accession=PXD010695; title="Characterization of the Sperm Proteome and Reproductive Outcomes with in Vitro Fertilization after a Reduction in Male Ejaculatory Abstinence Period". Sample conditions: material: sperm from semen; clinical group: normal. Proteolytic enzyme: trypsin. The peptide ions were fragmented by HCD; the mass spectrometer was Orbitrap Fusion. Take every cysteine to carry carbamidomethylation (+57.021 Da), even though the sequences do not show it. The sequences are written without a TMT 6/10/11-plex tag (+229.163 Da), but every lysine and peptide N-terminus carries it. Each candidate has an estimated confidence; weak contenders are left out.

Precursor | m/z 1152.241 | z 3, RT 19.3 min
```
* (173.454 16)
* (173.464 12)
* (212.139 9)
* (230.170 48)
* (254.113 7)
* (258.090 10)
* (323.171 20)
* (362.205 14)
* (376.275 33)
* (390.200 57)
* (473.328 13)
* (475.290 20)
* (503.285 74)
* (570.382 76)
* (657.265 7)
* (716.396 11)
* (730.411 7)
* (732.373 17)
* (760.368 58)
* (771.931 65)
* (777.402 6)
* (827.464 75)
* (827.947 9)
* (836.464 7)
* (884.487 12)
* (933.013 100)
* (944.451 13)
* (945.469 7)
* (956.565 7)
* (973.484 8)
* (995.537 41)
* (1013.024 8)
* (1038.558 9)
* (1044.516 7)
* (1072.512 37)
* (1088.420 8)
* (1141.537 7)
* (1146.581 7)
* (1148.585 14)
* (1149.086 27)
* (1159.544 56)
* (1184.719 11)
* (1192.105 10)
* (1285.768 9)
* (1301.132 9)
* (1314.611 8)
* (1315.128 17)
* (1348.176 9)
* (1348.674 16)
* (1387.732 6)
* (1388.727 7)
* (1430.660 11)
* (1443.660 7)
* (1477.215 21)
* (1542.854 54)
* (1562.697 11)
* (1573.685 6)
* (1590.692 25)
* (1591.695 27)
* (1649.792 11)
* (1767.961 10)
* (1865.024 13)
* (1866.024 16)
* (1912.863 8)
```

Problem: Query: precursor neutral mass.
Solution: Neutral mass: 3453.701 Da; formula: (m/z − 1.00728) × 3.

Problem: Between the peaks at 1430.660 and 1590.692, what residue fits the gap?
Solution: Taking the difference yields 160.032, in agreement with cysteine (C) with carbamidomethylation, residue mass 160.031.

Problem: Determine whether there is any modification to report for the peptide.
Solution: No modification to report.

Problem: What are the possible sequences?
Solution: CLPCPSQSPSSCPPQPCTKPCPPK
How sure: 99%

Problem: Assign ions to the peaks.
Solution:
m/z 230.170: whole tag
m/z 258.090: internal PC
m/z 323.171: internal PPQ
m/z 362.205: a(1)
m/z 376.275: y(1)
m/z 390.200: b(1)
m/z 473.328: y(2)
m/z 475.290: a(2)
m/z 503.285: b(2)
m/z 570.382: y(3)
m/z 657.265: internal PCPSQS
m/z 716.396: internal PCTK
m/z 730.411: y(4)
m/z 732.373: a(4)
m/z 760.368: b(4)
m/z 771.931: y(9)^2+
m/z 827.464: y(5)
m/z 884.487: y(11)^2+
m/z 933.013: y(12)^2+
m/z 944.451: b(6)
m/z 973.484: internal PCTKPC
m/z 1013.024: y(13)^2+
m/z 1044.516: a(7)
m/z 1072.512: b(7)
m/z 1141.537: b(8)-H2O
m/z 1148.585: y(16)^2+
m/z 1149.086: y(16)^2+ 13C
m/z 1159.544: b(8)
m/z 1184.719: y(6)
m/z 1192.105: y(17)^2+
m/z 1285.768: y(7)
m/z 1348.176: y(20)^2+
m/z 1348.674: y(20)^2+ 13C
m/z 1430.660: b(11)
m/z 1542.854: y(9)
m/z 1562.697: a(12)
m/z 1590.692: b(12)
m/z 1591.695: b(12) 13C
m/z 1767.961: y(11)
m/z 1865.024: y(12)
m/z 1866.024: y(12) 13C
m/z 1912.863: b(15)

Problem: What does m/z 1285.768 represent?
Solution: The m/z 1285.768 peak is y(7), meaning the last 7 residues (TKPCPPK), charge 1+.

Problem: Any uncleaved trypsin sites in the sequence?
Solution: None were missed.

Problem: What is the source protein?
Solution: Late cornified envelope-like proline-rich protein 1 (LELP1, Q5T871), residues 58 to 81.

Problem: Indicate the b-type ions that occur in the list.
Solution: b1, b2, b4, b6, b7, b8, b11, b12 and b15.